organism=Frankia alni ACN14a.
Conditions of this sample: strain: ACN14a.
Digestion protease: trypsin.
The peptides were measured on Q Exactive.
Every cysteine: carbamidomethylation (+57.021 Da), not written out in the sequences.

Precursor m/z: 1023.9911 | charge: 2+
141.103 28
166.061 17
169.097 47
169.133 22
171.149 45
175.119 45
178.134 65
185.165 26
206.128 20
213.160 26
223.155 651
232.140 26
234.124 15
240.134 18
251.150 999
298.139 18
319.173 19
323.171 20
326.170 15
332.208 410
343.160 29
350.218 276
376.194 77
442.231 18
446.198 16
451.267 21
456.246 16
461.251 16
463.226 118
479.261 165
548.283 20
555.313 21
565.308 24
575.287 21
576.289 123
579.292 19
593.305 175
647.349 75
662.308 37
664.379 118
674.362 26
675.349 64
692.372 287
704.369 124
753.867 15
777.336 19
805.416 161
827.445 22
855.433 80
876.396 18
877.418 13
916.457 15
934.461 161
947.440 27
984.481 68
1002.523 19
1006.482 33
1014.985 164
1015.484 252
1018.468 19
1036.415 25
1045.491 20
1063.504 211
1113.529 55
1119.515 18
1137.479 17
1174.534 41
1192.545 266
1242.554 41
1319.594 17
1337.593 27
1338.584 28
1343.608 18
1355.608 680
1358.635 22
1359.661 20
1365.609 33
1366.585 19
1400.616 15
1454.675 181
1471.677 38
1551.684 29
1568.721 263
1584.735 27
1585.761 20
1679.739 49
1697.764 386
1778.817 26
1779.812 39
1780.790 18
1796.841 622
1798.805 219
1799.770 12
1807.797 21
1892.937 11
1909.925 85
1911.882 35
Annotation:
175.12,y1+ +R
232.14,y2+ +G
319.17,y3+ +S
376.19,y4+ +G
463.23,y5+ +S
647.35,y7+ +AL
704.37,y8+ +G
805.42,y9+ +T
934.46,y10+ +E
1063.50,y11+ +E
1192.55,y12+ +E
1355.61,y13+ +Y
1454.68,y14+ +V
1568.72,y15+ +N
1697.76,y16+ +E
1796.84,y17+ +V
1909.93,y18+ +L
251.15,b2+ +HL
350.22,b3+ +V
479.26,b4+ +E
593.31,b5+ +N
692.37,b6+ +V
855.43,b7+ +Y
984.48,b8+ +E
1113.53,b9+ +E
1242.55,b10+ +E
1343.61,b11+ +T
1471.68,b13+ +GA
446.20,y5-NH3+
916.46,y10-H2O+
1045.49,y11-H2O+
1174.53,y12-H2O+
1337.59,y13-H2O+
1338.58,y13-NH3+
1551.68,y15-NH3+
1679.74,y16-H2O+
1778.82,y17-H2O+
1779.81,y17-NH3+
332.21,b3-H2O+
461.25,b4-H2O+
674.36,b6-H2O+
675.35,b6-NH3+
1798.81,b17-NH3+
223.16,a2+
451.27,a4+
565.31,a5+
664.38,a6+
827.45,a7+
1014.99,parent-H2O++
1015.48,parent-NH3++
185.17,int. LV-CO
213.16,int. LV
343.16,int. VEN
442.23,int. VENV
456.25,int. LVEN
Peptide: HLVENVYEEETGALSGSGR
How sure: 0.99
Mods: none | Formula: C86H135N25O33 | Monoisotopic mass: 2045.9654 Da | Precursor mass error: +1.1 ppm | Matched intensity: 88% | Backbone bonds with an ion: 18 of 18 | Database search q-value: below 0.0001 | Neutral mass: 2045.968 Da